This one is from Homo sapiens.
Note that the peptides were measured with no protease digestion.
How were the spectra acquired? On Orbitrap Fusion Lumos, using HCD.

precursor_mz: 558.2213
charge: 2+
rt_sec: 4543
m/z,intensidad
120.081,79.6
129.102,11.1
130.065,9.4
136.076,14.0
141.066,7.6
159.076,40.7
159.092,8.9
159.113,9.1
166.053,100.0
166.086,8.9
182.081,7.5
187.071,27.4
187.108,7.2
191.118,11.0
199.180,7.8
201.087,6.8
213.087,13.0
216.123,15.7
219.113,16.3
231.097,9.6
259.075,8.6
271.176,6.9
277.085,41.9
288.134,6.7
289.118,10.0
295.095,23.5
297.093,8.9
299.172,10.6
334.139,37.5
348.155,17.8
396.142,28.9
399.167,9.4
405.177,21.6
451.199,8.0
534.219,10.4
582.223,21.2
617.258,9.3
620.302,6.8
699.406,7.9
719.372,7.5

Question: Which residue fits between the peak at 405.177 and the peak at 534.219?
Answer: A residue mass of 129.043, that of glutamate (E), matches the observed gap of 129.042.

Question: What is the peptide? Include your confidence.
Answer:
* DAFAEWTEM[Oxidation]	99%

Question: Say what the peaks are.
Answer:
y1 166.053
y2 295.095
y3 396.142
y4 582.223
b2 187.071
b3 334.139
b4 405.177
b5 534.219
y2-CH4SO 231.097
y2-H2O 277.085
a2 159.076
AF-CO internal 191.118
AE internal 201.087
AF internal 219.113
WT internal 288.134
FAE internal 348.155
immonium F 120.081
immonium W 159.092

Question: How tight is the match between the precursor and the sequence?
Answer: By calculation the m/z is 558.2211, which means an error of +0.3 ppm.

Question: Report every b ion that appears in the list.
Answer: b2, b3, b4 and b5.

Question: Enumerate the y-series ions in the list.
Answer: y1, y2, y3 and y4.

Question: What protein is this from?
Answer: Protein wntless homolog (WLS, Q5T9L3), residues 143 to 151.